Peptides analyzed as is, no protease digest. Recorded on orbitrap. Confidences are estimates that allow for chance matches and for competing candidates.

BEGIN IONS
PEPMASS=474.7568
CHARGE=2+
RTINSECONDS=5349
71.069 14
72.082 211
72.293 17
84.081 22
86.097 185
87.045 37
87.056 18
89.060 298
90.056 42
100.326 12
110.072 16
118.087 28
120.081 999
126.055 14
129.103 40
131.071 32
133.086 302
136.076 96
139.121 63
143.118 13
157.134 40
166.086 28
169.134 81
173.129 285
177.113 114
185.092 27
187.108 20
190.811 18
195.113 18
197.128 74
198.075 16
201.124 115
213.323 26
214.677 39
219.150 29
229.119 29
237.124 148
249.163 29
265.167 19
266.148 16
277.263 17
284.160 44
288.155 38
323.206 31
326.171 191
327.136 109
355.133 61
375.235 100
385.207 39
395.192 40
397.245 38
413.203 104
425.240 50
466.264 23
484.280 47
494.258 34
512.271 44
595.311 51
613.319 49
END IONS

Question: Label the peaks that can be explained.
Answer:
y1	90.056
y2	237.124
b2	201.124
b3	288.155
b4	385.207
b5	484.280
b6	613.319
b5-H2O	466.264
b6-H2O	595.311
a2	173.129
internal-PV-CO	169.134
internal-SP	185.092
internal-PV	197.128
internal-VE	229.119
internal-SPV-H2O	266.148
internal-SPV	284.160
internal-PVE	326.171
internal-LSPV	397.245
internal-SPVE	413.203
internal-PVEV	425.240
V immonium	72.082
L/I immonium	86.097
F immonium	120.081

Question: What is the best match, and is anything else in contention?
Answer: {"SLSPVEVFA": "98%"}

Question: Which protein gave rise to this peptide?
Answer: Kinetochore-associated protein DSN1 homolog (DSN1, Q9H410), residues 28 to 36.

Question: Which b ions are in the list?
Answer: b2, b3, b4, b5 and b6.

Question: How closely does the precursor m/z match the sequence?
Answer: From the calculated m/z, 474.7555, an error of +2.8 ppm follows.

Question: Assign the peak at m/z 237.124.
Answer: The ion y2 gives the peak at m/z 237.124; it corresponds to the last 2 residues (FA), charge 1+.